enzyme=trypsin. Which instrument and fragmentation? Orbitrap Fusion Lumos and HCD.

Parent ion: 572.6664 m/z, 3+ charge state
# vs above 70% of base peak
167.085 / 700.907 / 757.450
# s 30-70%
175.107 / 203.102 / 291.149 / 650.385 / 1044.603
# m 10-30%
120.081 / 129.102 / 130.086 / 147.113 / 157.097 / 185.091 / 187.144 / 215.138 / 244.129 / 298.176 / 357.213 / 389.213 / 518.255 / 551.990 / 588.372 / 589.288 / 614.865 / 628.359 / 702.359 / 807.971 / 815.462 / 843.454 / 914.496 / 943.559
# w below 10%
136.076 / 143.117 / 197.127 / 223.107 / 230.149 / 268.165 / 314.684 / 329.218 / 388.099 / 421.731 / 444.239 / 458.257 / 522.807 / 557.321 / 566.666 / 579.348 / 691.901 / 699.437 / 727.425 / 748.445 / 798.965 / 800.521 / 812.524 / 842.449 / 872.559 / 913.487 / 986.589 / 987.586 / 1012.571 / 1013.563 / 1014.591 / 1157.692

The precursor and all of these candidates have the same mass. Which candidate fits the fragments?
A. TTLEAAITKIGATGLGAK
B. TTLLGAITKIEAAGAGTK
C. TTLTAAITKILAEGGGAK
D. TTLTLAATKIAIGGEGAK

Final answer: C, TTLTAAITKILAEGGGAK. The number of matched b and y ions is 5 for A, 6 for B, 16 for C and 11 for D.

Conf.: 99%
Fragment annotation: {"y(1)": 147.11, "y(5)": 389.21, "y(6)": 518.26, "y(7)": 589.29, "y(9)": 815.46, "y(10)": 943.56, "y(11)": 1044.60, "y(11)++": 522.81, "y(12)": 1157.69, "y(12)++": 579.35, "y(13)++": 614.87, "y(14)++": 650.39, "y(15)++": 700.91, "y(16)++": 757.45, "y(17)++": 807.97, "b(2)": 203.10, "y(1)-H2O": 129.10, "y(1)-NH3": 130.09, "y(15)-H2O++": 691.90, "y(16)-H2O++": 748.45, "y(17)-H2O++": 798.97, "b(2)-H2O": 185.09, "b(3)-H2O": 298.18, "a(2)": 175.11, "parent-H2O+++": 566.67, "int. TL-CO": 187.14, "int. TL-H2O": 197.13, "int. TL": 215.14, "int. TK": 230.15, "int. TAA": 244.13, "int. LTAA": 357.21}